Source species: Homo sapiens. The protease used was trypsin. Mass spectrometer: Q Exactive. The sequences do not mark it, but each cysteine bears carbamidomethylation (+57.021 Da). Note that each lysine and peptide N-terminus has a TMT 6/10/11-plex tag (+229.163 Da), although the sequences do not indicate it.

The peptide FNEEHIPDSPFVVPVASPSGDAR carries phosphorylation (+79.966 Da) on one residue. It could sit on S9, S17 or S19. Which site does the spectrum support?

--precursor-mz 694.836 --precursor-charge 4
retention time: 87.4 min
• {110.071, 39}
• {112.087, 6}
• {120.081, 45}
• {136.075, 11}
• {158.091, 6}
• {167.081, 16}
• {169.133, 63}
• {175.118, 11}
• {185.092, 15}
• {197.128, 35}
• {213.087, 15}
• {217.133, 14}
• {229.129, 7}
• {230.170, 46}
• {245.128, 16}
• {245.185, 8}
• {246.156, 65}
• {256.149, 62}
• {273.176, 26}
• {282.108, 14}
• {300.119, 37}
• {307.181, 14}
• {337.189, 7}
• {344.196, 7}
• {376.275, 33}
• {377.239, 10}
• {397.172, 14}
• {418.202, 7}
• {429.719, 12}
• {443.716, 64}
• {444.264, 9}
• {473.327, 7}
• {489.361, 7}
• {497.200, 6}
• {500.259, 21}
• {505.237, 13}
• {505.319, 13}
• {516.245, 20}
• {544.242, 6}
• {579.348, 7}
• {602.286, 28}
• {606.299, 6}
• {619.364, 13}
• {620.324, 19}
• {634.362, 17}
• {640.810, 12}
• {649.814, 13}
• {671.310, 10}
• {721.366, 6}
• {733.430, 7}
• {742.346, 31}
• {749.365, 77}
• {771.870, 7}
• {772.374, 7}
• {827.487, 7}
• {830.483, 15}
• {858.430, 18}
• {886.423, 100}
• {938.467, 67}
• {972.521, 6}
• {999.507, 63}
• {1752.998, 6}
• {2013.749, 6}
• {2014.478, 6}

Ion evidence (y5 at 505.237 and y6 at 602.286) fits S17, not S19. Localization to S17 is in line with b9²⁺ at 649.814 and b11²⁺ at 771.870; localization to S9 is not. The modification is on S17: FNEEHIPDSPFVVPVAS[Phospho]PSGDAR.

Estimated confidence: almost certain, 99%
Explained peaks: 175.118 -> y1; 246.156 -> y2; 418.202 -> y4; 505.237 -> y5; 602.286 -> y6; 377.239 -> b1; 620.324 -> b3; 749.365 -> b4; 886.423 -> b5; 443.716 -> b5²⁺; 999.507 -> b6; 500.259 -> b6²⁺; 606.299 -> b8²⁺; 649.814 -> b9²⁺; 771.870 -> b11²⁺; 158.091 -> y1-NH3; 229.129 -> y2-NH3; 671.310 -> y7-H3PO4; 742.346 -> y8-H3PO4; 938.467 -> y10-H3PO4; 640.810 -> b9-H2O²⁺; 721.366 -> a4; 858.430 -> a5; 167.081 -> int. SP-H2O; 169.133 -> int. VP-CO; 185.092 -> int. SP; 197.128 -> int. VP; 213.087 -> int. PD; 217.133 -> int. PF-CO; 245.128 -> int. PF; 282.108 -> int. PDS-H2O; 300.119 -> int. PDS; 344.196 -> int. PFV; 397.172 -> int. PDSP; 544.242 -> int. PDSPF; 110.071 -> imm(H); 112.087 -> imm(R-NH3); 120.081 -> imm(F); 230.170 -> intact tag; 772.374 -> b11²⁺+i